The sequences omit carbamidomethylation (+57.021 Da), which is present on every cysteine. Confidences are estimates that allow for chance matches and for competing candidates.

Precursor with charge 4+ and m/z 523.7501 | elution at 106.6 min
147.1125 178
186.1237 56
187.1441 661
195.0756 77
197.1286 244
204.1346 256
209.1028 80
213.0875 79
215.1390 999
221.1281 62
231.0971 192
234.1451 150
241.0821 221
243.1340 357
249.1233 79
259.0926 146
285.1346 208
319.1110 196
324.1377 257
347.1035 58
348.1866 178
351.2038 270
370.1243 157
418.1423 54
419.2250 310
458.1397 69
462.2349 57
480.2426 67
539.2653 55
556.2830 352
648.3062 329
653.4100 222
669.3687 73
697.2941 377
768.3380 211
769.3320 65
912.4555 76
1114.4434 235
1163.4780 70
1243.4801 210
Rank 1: LEEEFFHTFNELHANSK, probability 0.99
Explained intensity: 33%; Bond coverage: 8 of 16; Protein: Chromosomal replication initiator protein DnaA (dnaA, O26057); Residues: 222-238
Peak assignments: 147.1125 = y1 | 215.1390 = a2 | 234.1451 = y2 | 243.1340 = b2 | 348.1866 = y3 | 419.2250 = y4 | 556.2830 = y5 | 669.3687 = y6 | 912.4555 = y8

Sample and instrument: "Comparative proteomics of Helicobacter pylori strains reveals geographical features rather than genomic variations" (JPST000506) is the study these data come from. Experimental condition: organism: Helicobacter pylori. Digestion protease: trypsin.